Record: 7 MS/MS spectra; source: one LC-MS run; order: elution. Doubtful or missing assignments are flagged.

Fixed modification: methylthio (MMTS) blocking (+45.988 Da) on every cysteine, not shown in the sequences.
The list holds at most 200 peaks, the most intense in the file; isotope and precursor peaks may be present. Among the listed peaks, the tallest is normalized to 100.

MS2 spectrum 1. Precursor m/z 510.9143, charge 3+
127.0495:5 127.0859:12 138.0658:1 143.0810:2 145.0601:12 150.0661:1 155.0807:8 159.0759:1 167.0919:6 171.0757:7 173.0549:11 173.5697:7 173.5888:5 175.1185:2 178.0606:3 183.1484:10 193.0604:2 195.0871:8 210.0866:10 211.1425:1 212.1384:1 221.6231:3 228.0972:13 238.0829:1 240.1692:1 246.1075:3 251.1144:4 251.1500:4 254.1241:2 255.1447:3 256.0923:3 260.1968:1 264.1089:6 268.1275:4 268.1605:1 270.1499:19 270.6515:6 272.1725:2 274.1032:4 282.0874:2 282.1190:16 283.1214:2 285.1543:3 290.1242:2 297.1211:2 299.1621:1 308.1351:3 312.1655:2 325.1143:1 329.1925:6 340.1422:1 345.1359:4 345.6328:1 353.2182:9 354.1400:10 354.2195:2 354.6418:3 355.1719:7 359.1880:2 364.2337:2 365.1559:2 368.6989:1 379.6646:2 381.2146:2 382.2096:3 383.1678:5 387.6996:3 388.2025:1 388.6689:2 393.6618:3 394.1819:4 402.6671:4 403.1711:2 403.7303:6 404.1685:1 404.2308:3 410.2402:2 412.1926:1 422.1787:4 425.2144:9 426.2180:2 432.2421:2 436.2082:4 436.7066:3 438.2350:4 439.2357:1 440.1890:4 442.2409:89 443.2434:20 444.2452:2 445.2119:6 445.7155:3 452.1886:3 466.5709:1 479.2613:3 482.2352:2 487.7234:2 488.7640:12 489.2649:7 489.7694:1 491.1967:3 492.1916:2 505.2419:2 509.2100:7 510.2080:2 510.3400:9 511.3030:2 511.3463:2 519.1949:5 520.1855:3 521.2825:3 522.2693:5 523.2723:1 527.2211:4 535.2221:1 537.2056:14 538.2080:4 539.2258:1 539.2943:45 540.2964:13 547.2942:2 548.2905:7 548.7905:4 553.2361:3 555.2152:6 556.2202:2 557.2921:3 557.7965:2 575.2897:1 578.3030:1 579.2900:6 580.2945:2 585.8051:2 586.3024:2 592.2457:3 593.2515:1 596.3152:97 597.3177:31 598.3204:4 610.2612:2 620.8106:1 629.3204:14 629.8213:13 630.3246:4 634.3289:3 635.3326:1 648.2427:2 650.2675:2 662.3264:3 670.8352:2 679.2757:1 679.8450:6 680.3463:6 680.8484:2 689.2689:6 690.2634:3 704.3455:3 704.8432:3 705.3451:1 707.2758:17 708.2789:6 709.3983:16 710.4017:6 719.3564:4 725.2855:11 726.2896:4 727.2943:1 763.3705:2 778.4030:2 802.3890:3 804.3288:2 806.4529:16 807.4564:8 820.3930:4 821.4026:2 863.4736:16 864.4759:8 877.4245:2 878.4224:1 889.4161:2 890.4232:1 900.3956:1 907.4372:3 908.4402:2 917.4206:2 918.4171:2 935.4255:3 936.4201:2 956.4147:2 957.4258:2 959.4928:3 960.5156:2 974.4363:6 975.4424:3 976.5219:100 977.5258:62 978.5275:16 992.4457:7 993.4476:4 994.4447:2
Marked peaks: 175.1185 = y1 +R, 596.3152 = y5, 806.4529 = y7 +LP, 403.7303 = y7++, 725.2855 = b6, 935.4255 = b8 +LP, 579.2900 = y5-NH3, 707.2758 = b6-H2O, 505.2419 = p-NH3+++, 404.2308 = y7++ isotope, 580.2945 = y5-NH3 isotope, 597.3177 = y5 isotope, 598.3204 = y5 2nd isotope, 708.2789 = b6-H2O isotope, 726.2896 = b6 isotope, 727.2943 = b6 2nd isotope, 807.4564 = y7 isotope
Rank 1: CQNYGILPVNHAR
Assignment confidence: very weak, 25%
Neutral mass: 1529.721 Da

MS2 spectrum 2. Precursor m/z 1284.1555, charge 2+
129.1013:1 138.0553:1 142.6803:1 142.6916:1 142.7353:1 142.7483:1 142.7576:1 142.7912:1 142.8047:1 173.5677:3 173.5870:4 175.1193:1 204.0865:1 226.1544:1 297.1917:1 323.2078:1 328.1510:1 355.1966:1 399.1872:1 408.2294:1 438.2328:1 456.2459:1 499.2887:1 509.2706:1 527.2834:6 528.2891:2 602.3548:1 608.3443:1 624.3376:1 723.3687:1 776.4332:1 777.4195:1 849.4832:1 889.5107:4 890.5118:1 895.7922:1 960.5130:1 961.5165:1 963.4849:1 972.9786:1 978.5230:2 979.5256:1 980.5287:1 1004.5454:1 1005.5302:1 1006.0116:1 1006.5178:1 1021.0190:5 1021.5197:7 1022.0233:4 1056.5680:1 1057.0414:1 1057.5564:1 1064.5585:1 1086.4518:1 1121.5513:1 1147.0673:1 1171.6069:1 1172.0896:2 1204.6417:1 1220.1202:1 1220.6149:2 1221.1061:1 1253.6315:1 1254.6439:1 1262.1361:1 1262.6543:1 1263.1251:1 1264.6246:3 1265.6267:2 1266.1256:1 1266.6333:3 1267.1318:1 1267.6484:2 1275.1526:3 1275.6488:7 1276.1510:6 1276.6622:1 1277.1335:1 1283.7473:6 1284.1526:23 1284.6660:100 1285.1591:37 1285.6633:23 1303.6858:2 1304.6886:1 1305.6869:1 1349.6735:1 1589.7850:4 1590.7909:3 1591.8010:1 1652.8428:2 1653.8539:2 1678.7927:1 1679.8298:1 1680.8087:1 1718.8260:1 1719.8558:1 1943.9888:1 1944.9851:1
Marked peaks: 175.1193 = y1 +R, 602.3548 = y6, 776.4332 = y8 +SS, 889.5107 = y9 +L, 1004.5454 = y10 +D, 1264.6246 = y12 +ME, 1589.7850 = y15 +PLD, 1718.8260 = y16 +E, 1943.9888 = y18 +PK, 1021.0190 = y19++ +P, 1220.1202 = y23++, 226.1544 = b2 +KP, 456.2459 = b4 +TE, 527.2834 = b5 +A, 624.3376 = b6 +P, 849.4832 = b8 +PK, 978.5230 = b9 +E, 1303.6858 = b12 +PLD, 1678.7927 = b15 +MED, 963.4849 = y18-H2O++, 438.2328 = b4-H2O, 509.2706 = b5-H2O, 960.5130 = b9-H2O, 1057.5564 = b10-H2O, 499.2887 = a5, 1275.1526 = p-H2O++, 1275.6488 = p-NH3++, 1284.1526 = p++, 323.2078 = internal PPK, 328.1510 = internal PTE, 355.1966 = internal PKE, 399.1872 = internal PTEA, 528.2891 = b5 isotope, 890.5118 = y9 isotope, 961.5165 = b9-H2O isotope, 979.5256 = b9 isotope, 980.5287 = b9 2nd isotope, 1021.5197 = y19++ isotope, 1022.0233 = y19++ 2nd isotope, 1220.6149 = y23++ isotope, 1221.1061 = y23++ 2nd isotope, 1265.6267 = y12 isotope, 1266.6333 = y12 2nd isotope, 1276.1510 = p-NH3++ isotope, 1276.6622 = p-NH3++ 2nd isotope, 1304.6886 = b12 isotope, 1305.6869 = b12 2nd isotope, 1590.7909 = y15 isotope, 1591.8010 = y15 2nd isotope, 1944.9851 = y18 isotope
Rank 1: KPTEAPPKEPLDMEDLSSGLGVTR
Assignment confidence: very strong, 99%
Formula: C110H183N29O39S
Theoretical neutral mass: 2566.2949 Da
Bond coverage: 13 of 23
Species: Mus musculus
Neutral mass: 2566.296 Da

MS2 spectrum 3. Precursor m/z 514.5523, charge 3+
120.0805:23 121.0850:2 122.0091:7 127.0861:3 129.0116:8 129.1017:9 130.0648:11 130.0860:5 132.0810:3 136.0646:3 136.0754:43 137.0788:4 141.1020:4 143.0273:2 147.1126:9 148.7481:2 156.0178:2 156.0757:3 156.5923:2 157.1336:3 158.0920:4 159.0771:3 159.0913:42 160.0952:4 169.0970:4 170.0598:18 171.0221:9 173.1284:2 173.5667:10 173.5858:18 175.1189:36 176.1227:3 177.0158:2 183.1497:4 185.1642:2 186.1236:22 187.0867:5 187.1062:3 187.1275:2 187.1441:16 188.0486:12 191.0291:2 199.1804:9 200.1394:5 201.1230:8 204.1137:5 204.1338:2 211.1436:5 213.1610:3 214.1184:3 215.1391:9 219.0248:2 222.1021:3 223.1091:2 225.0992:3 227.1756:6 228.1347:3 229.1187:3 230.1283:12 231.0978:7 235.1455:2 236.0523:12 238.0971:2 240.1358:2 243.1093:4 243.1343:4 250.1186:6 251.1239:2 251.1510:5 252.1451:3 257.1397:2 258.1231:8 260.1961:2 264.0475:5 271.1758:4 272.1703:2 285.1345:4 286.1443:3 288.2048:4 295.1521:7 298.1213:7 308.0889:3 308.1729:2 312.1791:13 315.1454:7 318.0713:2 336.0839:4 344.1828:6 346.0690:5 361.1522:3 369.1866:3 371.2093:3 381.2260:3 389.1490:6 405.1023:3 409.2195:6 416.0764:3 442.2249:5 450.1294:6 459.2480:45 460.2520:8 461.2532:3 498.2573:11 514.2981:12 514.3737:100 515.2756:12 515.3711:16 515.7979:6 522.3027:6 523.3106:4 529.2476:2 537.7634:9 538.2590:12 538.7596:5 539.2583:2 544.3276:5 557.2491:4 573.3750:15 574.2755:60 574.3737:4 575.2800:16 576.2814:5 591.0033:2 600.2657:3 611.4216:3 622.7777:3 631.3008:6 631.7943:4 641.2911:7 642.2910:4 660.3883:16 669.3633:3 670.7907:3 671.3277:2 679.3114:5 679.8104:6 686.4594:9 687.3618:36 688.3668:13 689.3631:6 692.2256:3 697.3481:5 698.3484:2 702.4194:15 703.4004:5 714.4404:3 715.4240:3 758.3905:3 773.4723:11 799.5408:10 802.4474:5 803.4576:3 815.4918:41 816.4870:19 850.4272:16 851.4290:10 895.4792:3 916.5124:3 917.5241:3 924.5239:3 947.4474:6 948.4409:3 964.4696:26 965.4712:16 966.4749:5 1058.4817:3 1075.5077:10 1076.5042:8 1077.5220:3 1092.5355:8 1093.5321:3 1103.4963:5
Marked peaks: 175.1189 = y1 +R, 312.1791 = y2 +H, 156.5923 = y2++, 459.2480 = y3 +F, 230.1283 = y3++, 574.2755 = y4 +D, 687.3618 = y5 +L, 344.1828 = y5++, 850.4272 = y6 +Y, 964.4696 = y7 +N, 1092.5355 = y8 +Q, 264.0475 = b2 +NC, 450.1294 = b3 +W, 692.2256 = b5 +QN, 158.0920 = y1-NH3, 295.1521 = y2-NH3, 442.2249 = y3-NH3, 557.2491 = y4-NH3, 947.4474 = y7-NH3, 1075.5077 = y8-NH3, 537.7634 = y8-H2O++, 538.2590 = y8-NH3++, 631.3008 = y9-NH3++, 236.0523 = a2, 201.1230 = internal LD-CO, 229.1187 = internal LD, 243.1093 = internal QN, 257.1397 = internal FH-CO, 285.1345 = internal FH, 308.0889 = internal CW-CO, 315.1454 = internal WQ, 336.0839 = internal CW, 120.0805 = imm F, 136.0754 = imm Y, 159.0913 = imm W, 121.0850 = imm F isotope, 137.0788 = imm Y isotope, 160.0952 = imm W isotope, 176.1227 = y1 isotope, 460.2520 = y3 isotope, 461.2532 = y3 2nd isotope, 538.7596 = y8-NH3++ isotope, 539.2583 = y8-NH3++ 2nd isotope, 575.2800 = y4 isotope, 576.2814 = y4 2nd isotope, 688.3668 = y5 isotope, 851.4290 = y6 isotope, 965.4712 = y7 isotope, 966.4749 = y7 2nd isotope, 1076.5042 = y8-NH3 isotope, 1093.5321 = y8 isotope
Rank 1: NCWQNYLDFHR
Assignment confidence: very strong, 99%
Formula: C68H92N20O18S2
Theoretical neutral mass: 1540.6340 Da
Bond coverage: 9 of 10
Species: Mus musculus
Neutral mass: 1540.635 Da

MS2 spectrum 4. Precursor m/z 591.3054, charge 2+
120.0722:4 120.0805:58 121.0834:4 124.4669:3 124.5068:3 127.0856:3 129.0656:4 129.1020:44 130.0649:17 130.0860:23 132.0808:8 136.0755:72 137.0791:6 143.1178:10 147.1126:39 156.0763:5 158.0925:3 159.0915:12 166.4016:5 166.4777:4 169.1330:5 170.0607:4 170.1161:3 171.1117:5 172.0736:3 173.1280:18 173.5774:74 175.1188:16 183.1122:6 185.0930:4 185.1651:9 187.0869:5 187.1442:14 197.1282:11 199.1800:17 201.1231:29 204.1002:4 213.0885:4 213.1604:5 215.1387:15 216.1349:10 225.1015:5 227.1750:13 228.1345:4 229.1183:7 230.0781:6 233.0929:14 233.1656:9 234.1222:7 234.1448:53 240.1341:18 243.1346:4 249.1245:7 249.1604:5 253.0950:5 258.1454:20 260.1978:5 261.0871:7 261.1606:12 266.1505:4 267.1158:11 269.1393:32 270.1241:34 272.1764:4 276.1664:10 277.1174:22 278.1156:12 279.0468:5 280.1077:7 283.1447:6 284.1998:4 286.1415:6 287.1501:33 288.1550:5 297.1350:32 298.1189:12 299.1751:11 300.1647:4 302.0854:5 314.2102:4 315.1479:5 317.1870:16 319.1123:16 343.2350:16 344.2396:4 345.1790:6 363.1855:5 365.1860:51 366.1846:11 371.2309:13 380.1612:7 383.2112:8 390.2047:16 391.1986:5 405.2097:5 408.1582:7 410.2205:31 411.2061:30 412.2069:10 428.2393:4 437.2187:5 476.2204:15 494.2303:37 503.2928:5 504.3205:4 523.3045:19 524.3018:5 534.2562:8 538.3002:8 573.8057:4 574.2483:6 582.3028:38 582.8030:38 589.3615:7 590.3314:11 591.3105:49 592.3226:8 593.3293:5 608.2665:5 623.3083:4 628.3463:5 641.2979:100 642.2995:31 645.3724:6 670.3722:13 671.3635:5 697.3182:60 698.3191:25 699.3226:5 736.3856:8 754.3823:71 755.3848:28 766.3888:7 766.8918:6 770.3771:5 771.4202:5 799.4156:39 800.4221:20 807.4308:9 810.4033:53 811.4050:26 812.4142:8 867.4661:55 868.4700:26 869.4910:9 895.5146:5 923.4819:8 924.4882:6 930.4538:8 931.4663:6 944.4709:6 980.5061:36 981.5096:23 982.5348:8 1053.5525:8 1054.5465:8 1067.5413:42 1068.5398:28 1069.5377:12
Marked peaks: 147.1126 = y1 +K, 234.1448 = y2 +S, 365.1860 = y3 +M, 494.2303 = y4 +E, 641.2979 = y5 +F, 754.3823 = y6 +L, 867.4661 = y7 +L, 1053.5525 = y8 +W, 315.1479 = b2 +QW, 129.1020 = y1-H2O, 130.0860 = y1-NH3, 216.1349 = y2-H2O, 476.2204 = y4-H2O, 297.1350 = b2-H2O, 298.1189 = b2-NH3, 410.2205 = b3-H2O, 411.2061 = b3-NH3, 523.3045 = b4-H2O, 670.3722 = b5-H2O, 671.3635 = b5-NH3, 799.4156 = b6-H2O, 930.4538 = b7-H2O, 287.1501 = a2, 582.3028 = p-H2O++, 582.8030 = p-NH3++, 591.3105 = p++, 199.1800 = internal LL-CO, 227.1750 = internal LL, 233.1656 = internal LF-CO, 249.1245 = internal FE-CO, 261.1606 = internal LF, 277.1174 = internal FE, 390.2047 = internal LFE, 408.1582 = internal FEM, 120.0805 = imm F, 159.0915 = imm W, 121.0834 = imm F isotope, 288.1550 = a2 isotope, 412.2069 = b3-NH3 isotope, 642.2995 = y5 isotope, 755.3848 = y6 isotope, 800.4221 = b6-H2O isotope, 868.4700 = y7 isotope, 1054.5465 = y8 isotope
Rank 1: QWLLFEMSK
Assignment confidence: very strong, 99%
Formula: C56H84N12O14S
Theoretical neutral mass: 1180.5951 Da
Bond coverage: 8 of 8
Species: Mus musculus
Neutral mass: 1180.596 Da
Probable second peptide in the scan: ISGLIYEETR/2 at m/z 590.81, with 175.1188 = y1, 201.1231 = b2, 258.1454 = b3, 276.1664 = y2, 371.2309 = b4, 405.2097 = y3, 534.2562 = y4, 697.3182 = y5, 810.4033 = y6, 923.4819 = y7, 980.5061 = y8, 1067.5413 = y9

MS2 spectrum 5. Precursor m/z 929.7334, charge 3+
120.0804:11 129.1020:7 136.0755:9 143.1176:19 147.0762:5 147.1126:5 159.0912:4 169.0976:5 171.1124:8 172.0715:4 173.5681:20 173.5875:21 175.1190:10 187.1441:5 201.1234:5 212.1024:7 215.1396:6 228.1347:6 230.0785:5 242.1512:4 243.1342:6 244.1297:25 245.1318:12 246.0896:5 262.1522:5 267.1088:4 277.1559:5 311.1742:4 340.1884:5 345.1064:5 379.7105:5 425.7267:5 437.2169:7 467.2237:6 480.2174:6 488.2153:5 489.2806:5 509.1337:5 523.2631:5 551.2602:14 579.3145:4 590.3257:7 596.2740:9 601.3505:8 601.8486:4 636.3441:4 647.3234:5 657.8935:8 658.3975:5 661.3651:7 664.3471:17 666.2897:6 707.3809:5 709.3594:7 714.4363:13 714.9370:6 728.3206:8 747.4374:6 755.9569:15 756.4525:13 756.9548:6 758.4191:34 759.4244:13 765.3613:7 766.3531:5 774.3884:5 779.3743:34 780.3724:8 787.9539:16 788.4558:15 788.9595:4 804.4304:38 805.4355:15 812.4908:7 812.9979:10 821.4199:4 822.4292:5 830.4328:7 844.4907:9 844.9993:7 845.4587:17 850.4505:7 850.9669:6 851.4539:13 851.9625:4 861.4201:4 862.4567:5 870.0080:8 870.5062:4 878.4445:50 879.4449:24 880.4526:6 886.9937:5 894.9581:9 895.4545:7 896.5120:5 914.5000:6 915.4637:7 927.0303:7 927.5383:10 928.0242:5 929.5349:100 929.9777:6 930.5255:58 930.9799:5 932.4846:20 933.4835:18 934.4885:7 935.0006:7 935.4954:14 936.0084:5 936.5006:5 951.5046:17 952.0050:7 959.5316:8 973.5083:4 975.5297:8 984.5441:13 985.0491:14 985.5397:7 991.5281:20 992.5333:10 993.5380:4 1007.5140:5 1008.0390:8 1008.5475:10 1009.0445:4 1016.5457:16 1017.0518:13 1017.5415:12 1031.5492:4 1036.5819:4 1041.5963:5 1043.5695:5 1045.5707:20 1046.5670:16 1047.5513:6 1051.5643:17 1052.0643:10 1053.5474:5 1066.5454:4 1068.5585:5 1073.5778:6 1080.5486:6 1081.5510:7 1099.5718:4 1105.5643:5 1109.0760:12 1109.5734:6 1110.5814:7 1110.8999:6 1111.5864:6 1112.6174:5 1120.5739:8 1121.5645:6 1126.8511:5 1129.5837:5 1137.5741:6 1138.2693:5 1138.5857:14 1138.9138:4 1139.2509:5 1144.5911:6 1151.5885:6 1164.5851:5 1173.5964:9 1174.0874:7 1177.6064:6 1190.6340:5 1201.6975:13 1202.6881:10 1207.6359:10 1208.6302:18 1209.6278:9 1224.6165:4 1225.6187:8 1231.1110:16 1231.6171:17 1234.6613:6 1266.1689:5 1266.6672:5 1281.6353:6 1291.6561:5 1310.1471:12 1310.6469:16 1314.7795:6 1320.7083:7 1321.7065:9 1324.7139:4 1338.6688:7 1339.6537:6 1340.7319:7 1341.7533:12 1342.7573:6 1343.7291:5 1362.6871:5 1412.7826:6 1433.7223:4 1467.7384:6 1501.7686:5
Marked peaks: 147.1126 = y1 +K, 579.3145 = y5, 707.3809 = y7 +GA, 804.4304 = y8 +P, 1080.5486 = y10 +FE, 1137.5741 = y11 +G, 246.0896 = b2 +NM, 509.1337 = b4 +NC, 129.1020 = y1-H2O, 915.4637 = y9-H2O, 120.0804 = imm F, 805.4355 = y8 isotope, 1081.5510 = y10 isotope
Rank 1: NMNCIEMGGNPLENSGFEPGAFDGLK
Assignment confidence: weak, 60%
Neutral mass: 2786.178 Da

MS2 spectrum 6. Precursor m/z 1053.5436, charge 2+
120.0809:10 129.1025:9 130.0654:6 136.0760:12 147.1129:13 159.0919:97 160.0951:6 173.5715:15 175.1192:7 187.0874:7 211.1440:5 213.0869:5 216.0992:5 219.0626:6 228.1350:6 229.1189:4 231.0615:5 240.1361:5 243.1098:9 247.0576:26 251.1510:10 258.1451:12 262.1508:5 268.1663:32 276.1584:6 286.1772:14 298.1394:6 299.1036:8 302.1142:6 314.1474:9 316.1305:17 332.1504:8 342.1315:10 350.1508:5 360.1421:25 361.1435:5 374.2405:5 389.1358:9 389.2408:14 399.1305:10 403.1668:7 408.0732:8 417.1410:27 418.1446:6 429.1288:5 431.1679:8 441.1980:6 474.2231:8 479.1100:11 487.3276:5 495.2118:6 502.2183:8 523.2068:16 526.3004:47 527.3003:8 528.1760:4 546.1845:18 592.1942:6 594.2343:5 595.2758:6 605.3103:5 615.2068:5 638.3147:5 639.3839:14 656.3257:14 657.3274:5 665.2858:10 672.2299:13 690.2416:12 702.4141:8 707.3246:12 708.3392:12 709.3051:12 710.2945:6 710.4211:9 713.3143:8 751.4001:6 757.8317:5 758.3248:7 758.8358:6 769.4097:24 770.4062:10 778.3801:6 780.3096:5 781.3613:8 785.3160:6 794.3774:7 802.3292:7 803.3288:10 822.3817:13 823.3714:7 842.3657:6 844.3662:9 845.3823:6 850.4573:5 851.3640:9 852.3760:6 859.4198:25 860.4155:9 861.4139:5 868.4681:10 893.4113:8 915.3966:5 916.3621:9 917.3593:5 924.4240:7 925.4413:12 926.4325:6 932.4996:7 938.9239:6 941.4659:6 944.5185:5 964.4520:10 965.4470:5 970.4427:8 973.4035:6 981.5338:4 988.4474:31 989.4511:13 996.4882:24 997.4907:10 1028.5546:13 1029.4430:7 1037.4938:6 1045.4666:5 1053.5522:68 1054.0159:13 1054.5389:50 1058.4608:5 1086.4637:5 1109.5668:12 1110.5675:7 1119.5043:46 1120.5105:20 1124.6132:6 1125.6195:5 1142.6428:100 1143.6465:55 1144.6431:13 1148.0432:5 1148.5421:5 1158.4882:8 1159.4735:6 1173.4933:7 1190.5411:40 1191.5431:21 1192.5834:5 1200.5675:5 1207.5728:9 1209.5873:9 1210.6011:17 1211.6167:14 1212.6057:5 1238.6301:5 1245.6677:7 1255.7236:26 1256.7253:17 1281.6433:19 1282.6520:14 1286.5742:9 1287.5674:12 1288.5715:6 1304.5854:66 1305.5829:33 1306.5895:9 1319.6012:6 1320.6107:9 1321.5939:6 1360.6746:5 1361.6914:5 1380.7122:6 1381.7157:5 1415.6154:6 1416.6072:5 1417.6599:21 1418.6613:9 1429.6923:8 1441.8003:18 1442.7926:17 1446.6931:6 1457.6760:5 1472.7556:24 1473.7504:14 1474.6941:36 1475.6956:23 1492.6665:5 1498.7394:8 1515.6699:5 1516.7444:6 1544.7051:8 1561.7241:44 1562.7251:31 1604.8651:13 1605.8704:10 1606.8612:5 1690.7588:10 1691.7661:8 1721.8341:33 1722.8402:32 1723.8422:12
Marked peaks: 147.1129 = y1 +K, 374.2405 = y3 +VQ, 487.3276 = y4 +I, 702.4141 = y6 +SQ, 932.4996 = y8 +TE, 1142.6428 = y10 +PL, 1255.7236 = y11 +L, 1441.8003 = y12 +W, 1604.8651 = y13 +Y, 240.1361 = b3 +AAP, 389.1358 = b4 +C, 502.2183 = b5 +I, 665.2858 = b6 +Y, 851.3640 = b7 +W, 964.4520 = b8 +L, 129.1025 = y1-H2O, 258.1451 = y2-NH3, 1028.5546 = y9-NH3, 1124.6132 = y10-H2O, 474.2231 = a5, 360.1421 = internal PCI, 523.2068 = internal PCIY, 656.3257 = internal PLTESQ, 136.0760 = imm Y, 159.0919 = imm W, 160.0951 = imm W isotope, 361.1435 = internal PCI isotope, 657.3274 = internal PLTESQ isotope, 965.4470 = b8 isotope, 1125.6195 = y10-H2O isotope, 1143.6465 = y10 isotope, 1144.6431 = y10 2nd isotope, 1256.7253 = y11 isotope, 1442.7926 = y12 isotope, 1605.8704 = y13 isotope, 1606.8612 = y13 2nd isotope
Rank 1: AAPCIYWLPLTESQIVQK
Assignment confidence: strong, 90%
Formula: C97H152N22O26S2
Theoretical neutral mass: 2105.0690 Da
Bond coverage: 11 of 17
Species: Mus musculus
Neutral mass: 2105.073 Da
Probable second peptide in the scan: DDWESGLNAMECALHLEK/2 at m/z 1053.95, with 231.0615 = b2, 389.2408 = y3, 417.1410 = b3, 526.3004 = y4, 546.1845 = b4, 639.3839 = y5, 690.2416 = b6, 710.4211 = y6, 859.4198 = y7, 917.3593 = b8, 1119.5043 = y9, 1190.5411 = y10, 1304.5854 = y11, 1417.6599 = y12, 1474.6941 = y13, 1561.7241 = y14, 1690.7588 = y15

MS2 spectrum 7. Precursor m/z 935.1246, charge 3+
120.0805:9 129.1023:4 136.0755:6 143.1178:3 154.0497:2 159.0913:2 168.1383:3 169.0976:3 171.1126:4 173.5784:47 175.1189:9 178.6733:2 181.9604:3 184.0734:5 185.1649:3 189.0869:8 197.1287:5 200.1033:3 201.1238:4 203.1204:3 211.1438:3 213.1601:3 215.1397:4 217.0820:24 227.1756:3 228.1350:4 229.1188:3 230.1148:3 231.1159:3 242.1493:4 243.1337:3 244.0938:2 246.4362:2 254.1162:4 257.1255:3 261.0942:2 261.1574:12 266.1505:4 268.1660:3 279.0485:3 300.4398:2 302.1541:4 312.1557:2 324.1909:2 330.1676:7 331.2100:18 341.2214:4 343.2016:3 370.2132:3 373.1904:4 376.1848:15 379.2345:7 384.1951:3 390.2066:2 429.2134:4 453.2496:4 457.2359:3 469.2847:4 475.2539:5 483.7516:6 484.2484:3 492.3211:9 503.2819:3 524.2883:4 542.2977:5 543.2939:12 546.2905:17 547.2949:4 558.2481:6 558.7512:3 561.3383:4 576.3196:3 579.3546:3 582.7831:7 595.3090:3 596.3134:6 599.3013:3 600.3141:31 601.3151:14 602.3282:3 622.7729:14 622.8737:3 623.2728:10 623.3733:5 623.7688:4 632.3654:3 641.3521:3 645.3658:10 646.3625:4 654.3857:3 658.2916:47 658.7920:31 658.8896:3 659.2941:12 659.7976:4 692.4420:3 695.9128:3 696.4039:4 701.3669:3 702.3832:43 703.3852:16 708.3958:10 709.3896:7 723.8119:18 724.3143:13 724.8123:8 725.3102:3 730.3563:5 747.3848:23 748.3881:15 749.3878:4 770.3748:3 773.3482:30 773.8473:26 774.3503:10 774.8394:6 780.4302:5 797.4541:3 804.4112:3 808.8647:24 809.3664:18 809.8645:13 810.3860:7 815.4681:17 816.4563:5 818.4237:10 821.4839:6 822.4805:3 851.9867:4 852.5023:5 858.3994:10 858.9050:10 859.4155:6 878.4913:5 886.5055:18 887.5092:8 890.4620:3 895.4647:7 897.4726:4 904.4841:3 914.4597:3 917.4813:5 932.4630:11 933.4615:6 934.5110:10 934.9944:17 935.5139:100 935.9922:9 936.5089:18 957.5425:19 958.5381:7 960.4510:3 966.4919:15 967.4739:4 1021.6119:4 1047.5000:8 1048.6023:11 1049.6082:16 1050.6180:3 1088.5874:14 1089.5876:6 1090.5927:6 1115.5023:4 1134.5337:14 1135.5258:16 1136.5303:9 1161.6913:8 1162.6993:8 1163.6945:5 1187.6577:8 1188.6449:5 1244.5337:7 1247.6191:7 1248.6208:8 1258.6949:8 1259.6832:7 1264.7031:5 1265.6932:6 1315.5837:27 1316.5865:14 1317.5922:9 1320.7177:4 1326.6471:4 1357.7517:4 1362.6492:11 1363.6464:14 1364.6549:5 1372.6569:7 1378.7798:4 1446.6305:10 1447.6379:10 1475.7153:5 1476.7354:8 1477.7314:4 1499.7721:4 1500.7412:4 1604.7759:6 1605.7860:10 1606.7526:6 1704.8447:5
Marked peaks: 261.1574 = y3 +GGK, 376.1848 = y4 +D, 475.2539 = y5 +V, 546.2905 = y6 +A, 645.3658 = y7 +V, 702.3832 = y8 +G, 815.4681 = y9 +L, 886.5055 = y10 +A, 957.5425 = y11 +A, 1088.5874 = y12 +M, 1187.6577 = y13 +V, 1258.6949 = y14 +A, 1357.7517 = y15 +V, 211.1438 = b2 +LP, 268.1660 = b3 +G, 596.3134 = b7, 709.3896 = b8 +L, 780.4302 = b9 +A, 895.4647 = b10 +D, 966.4919 = b11 +A, 1115.5023 = b12 +C, 1244.5337 = b13 +E, 1315.5837 = b14 +A, 1446.6305 = b15 +M, 129.1023 = y1-H2O, 457.2359 = y5-H2O, 797.4541 = y9-H2O, 200.1033 = internal GAA, 228.1350 = internal GVA, 242.1493 = internal ALG, 244.0938 = internal GEG, 302.1541 = internal AMV, 341.2214 = internal ALGV, 373.1904 = internal AMVA, 547.2949 = y6 isotope, 703.3852 = y8 isotope, 887.5092 = y10 isotope, 958.5381 = y11 isotope, 1089.5876 = y12 isotope, 1090.5927 = y12 2nd isotope, 1316.5865 = b14 isotope, 1317.5922 = b14 2nd isotope, 1447.6379 = b15 isotope
Rank 1: LPGEGAALADACEAMVAVMAALGVAVDGGK
Assignment confidence: strong, 90%
Other candidates: PLGEGAALADACEAMVAVMAALGVAVDGGK [very weak, 5%]
These differ by one swap of neighbours.
Formula: C118H199N31O39S4
Theoretical neutral mass: 2802.3424 Da
Bond coverage: 23 of 29
Species: Mus musculus
Neutral mass: 2802.352 Da

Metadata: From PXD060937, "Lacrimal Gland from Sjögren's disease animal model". Organism(s): Mus musculus. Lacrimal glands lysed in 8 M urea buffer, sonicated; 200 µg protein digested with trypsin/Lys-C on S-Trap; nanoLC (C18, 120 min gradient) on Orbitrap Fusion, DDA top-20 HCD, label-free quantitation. The protease here was trypsin. Instrument: Orbitrap Fusion ETD (fragmentation by HCD).